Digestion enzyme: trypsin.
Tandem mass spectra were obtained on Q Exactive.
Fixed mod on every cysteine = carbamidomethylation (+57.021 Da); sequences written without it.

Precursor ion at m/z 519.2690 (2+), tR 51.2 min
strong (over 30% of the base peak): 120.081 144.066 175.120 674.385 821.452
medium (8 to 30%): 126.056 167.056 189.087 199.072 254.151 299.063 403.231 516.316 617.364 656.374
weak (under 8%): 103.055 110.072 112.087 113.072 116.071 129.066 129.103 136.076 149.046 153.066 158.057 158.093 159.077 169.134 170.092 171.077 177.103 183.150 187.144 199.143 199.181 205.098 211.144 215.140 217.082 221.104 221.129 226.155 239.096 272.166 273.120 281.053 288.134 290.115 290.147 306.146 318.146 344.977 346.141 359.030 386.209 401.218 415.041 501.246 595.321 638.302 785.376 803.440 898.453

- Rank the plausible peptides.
  DTFGTLIDR 99%

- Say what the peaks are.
  y1: 175.120
y2: 290.147
y3: 403.231
y4: 516.316
y5: 617.364
y6: 674.385
y7: 821.452
b2: 217.082
y1-NH3: 158.093
y2-NH3: 273.120
y3-NH3: 386.209
y6-H2O: 656.374
y7-H2O: 803.440
b2-H2O: 199.072
b3-H2O: 346.141
a2: 189.087
GT internal: 159.077
FG-CO internal: 177.103
TL-CO internal: 187.144
FG internal: 205.098
TL internal: 215.140
TFG-H2O internal: 288.134
TFG internal: 306.146
immonium R-NH3: 112.087
immonium F: 120.081
Looks chimeric with: GGVPLETLFHDNPR (3+), giving y4 501.246, y5 638.302, y6 785.376, y7 898.453